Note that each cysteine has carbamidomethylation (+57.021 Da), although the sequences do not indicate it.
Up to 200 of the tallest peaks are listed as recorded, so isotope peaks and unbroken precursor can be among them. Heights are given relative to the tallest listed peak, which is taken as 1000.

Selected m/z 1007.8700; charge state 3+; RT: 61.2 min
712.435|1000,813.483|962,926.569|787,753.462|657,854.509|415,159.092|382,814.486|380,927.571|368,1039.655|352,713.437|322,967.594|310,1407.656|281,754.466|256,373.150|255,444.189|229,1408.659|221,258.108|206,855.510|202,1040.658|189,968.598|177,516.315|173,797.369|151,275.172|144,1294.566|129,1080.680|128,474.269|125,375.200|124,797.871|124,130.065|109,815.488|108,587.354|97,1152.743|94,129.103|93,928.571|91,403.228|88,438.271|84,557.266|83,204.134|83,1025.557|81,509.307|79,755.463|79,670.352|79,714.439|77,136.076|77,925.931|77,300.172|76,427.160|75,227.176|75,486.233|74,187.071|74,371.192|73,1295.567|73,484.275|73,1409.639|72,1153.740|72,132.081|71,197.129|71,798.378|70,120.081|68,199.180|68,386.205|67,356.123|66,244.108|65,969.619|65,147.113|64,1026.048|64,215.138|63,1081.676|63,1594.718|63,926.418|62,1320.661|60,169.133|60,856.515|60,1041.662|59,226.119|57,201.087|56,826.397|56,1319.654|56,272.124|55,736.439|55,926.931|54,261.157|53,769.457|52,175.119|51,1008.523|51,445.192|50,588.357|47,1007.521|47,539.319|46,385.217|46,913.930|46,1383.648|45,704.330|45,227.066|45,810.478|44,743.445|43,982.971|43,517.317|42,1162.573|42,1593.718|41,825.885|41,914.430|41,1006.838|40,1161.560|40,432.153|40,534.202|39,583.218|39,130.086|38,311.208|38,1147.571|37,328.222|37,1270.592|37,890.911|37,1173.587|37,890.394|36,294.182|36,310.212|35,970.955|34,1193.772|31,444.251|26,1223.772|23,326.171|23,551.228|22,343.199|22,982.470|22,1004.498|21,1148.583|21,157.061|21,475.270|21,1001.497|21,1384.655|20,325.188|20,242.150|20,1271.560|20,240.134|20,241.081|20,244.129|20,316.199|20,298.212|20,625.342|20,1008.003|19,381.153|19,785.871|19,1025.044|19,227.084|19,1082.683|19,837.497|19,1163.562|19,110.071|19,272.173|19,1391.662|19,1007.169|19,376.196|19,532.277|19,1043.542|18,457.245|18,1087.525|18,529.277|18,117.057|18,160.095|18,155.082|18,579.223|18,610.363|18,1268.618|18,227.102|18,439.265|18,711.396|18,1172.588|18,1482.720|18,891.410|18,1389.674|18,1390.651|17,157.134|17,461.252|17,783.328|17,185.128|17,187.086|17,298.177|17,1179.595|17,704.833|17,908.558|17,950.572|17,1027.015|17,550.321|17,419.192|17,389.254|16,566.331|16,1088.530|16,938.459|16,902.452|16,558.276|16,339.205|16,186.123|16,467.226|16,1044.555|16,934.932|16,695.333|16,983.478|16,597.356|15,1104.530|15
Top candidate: [Carbamyl]-DSSTWTVDHQLLWGEALLITPVLQAGK
Estimated confidence: 0.90
Modified residues: carbamylation on the N-terminus
Precursor mass error: +9.1 ppm
Matched intensity: 52%
Protein match: Lysosomal alpha-glucosidase (GAA, P10253)
Protein positions: 734-760
Protein's organism: Homo sapiens
Precursor neutral mass: 3020.588 Da
Order not shown by the fragments: D1-E15, P21-V22
Fragment matches:
- imm(H), 110.071
- y1-H2O, 129.103
- y1-NH3, 130.086
- y1, 147.113
- internal-AL-CO, 157.134
- imm(W), 159.092
- imm(W) 13C, 160.095
- internal-PV-CO, 169.133
- internal-AL, 185.128
- y2-H2O, 186.123
- internal-GE, 187.071
- internal-PV, 197.129
- internal-LL-CO, 199.180
- internal-EA, 201.087
- y2, 204.134
- internal-IT, 215.138
- internal-LL, 227.176
- internal-QL, 242.150
- internal-WG, 244.108
- internal-GEA, 258.108
- internal-LW-CO, 272.173
- y3, 275.172
- internal-TPV, 298.177
- internal-ALL, 298.212
- internal-LW, 300.172
- internal-PVL, 310.212
- internal-LIT, 328.222
- internal-GEAL, 371.192
- internal-WGE, 373.150
- internal-DHQ, 381.153
- y4-H2O, 385.217
- y4-NH3, 386.205
- y4, 403.228
- internal-PVLQ, 438.271
- internal-WGEA, 444.189
- internal-WGEA 13C, 445.192
- internal-LWGE, 486.233
- internal-PVLQA, 509.307
- y5, 516.315
- y5 13C, 517.317
- internal-PVLQAG, 566.331
- y7, 712.435
- y7 13C, 713.437
- y7 13C2, 714.439
- y8, 813.483
- y8 13C, 814.486
- y8 13C2, 815.488
- y9-H2O, 908.558
- b16-H2O^2, 926.418
- y9, 926.569
- y9 13C, 927.571
- y9 13C2, 928.571
- y10, 1039.655
- y10 13C, 1040.658
- y10 13C2, 1041.662
- y11, 1152.743
- y11 13C, 1153.740
- y12, 1223.772
- b12-NH3, 1409.639
- b13-H2O, 1594.718

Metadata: The sample is from Homo sapiens. The enzyme used for digestion was trypsin. Method used for fragmentation: HCD.